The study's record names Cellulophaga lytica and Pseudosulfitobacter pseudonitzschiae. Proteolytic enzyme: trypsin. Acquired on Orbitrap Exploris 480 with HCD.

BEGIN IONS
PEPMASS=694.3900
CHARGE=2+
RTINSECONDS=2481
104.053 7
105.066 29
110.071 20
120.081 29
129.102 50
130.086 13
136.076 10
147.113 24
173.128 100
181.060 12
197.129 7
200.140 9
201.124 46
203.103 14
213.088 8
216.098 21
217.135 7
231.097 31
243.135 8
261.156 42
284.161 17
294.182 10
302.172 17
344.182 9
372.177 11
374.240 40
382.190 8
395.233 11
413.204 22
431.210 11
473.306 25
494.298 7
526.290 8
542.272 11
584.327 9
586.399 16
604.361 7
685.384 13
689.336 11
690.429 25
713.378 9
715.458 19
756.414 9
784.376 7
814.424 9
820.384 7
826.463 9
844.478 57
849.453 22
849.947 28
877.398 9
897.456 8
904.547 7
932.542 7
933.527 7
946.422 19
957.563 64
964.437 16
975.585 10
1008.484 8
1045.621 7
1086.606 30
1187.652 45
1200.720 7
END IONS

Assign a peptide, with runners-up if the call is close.
1. SLTELEELVINK: 99%

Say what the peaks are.
173.128 → a2
957.563 → y8
844.478 → y7
129.102 → y1-H2O
201.124 → b2
1187.652 → y10
261.156 → y2
374.240 → y3
231.097 → TE internal
1086.606 → y9
473.306 → y4
147.113 → y1
413.204 → b4-H2O
302.172 → b3
284.161 → b3-H2O
586.399 → y5
203.103 → TE-CO internal
685.384 → p-H2O++
130.086 → y1-NH3
372.177 → ELE internal
431.210 → b4
826.463 → y7-H2O
344.182 → LTE internal
243.135 → EL internal
213.088 → TE-H2O internal
897.456 → b8-H2O
526.290 → b5-H2O
784.376 → b7-H2O

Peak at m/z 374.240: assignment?
That peak, m/z 374.240, is y3: the last 3 residues (INK), charge 1+.

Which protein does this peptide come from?
DNA-directed RNA polymerase subunit alpha (rpoA, F0RF18, Cellulophaga lytica), residues 303 to 314.

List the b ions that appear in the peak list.
b2, b3 and b4.

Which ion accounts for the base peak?
The peak at m/z 173.128 is the ion a2, which here means the first 2 residues (SL), charge 1+, minus CO.